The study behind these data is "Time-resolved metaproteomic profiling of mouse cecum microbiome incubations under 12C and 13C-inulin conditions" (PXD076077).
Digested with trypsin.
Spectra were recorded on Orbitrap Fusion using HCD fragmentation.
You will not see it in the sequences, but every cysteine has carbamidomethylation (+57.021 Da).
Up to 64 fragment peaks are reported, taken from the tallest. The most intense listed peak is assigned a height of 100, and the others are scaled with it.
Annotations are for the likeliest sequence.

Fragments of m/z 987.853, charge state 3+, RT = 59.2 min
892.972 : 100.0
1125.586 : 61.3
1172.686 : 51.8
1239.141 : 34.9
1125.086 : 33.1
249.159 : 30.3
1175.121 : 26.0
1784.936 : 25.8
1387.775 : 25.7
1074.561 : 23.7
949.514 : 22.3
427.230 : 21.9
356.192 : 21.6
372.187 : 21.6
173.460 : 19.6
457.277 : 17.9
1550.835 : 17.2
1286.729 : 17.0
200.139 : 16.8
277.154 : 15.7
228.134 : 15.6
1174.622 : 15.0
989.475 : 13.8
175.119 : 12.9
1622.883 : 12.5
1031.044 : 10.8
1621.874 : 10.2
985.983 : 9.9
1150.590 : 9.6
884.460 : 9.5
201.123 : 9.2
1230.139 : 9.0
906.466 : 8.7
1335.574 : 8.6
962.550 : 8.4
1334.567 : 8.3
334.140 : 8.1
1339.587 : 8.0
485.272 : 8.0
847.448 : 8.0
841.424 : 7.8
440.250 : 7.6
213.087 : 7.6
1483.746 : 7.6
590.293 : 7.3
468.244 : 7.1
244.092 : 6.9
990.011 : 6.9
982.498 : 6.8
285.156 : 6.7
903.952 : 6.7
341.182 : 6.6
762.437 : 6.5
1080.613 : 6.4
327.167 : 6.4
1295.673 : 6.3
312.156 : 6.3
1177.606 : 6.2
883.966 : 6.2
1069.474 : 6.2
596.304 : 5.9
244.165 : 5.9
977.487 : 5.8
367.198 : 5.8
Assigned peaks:
- y1, 175.119
- y9, 1080.613
- y16, 1784.936
- y16++, 892.972
- y17++, 949.514
- y18++, 1031.044
- y19++, 1074.561
- y20++, 1125.086
- y21++, 1174.622
- y22++, 1239.141
- y23++, 1295.673
- b2, 201.123
- b4, 372.187
- b5, 485.272
- b11, 1177.606
- y16-H2O++, 883.966
- y16-NH3++, 884.460
- y22-H2O++, 1230.139
- b5-NH3, 468.244
- b6-H2O, 596.304
- a5, 457.277
- int GEG, 244.092
- int NGI, 285.156
- int NLQ, 356.192
- y20++ isotope, 1125.586
- y21++ isotope, 1175.121
Proposed peptides:
- LSNGIEVTSYIPGEGHNLQEHSVVLIR, 0.90
Mods: none | Formula: C130H209N37O42 | Theoretical neutral mass: 2960.5356 Da | Backbone bonds with an ion: 11 of 26 | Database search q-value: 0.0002 | Neutral mass: 2960.537 Da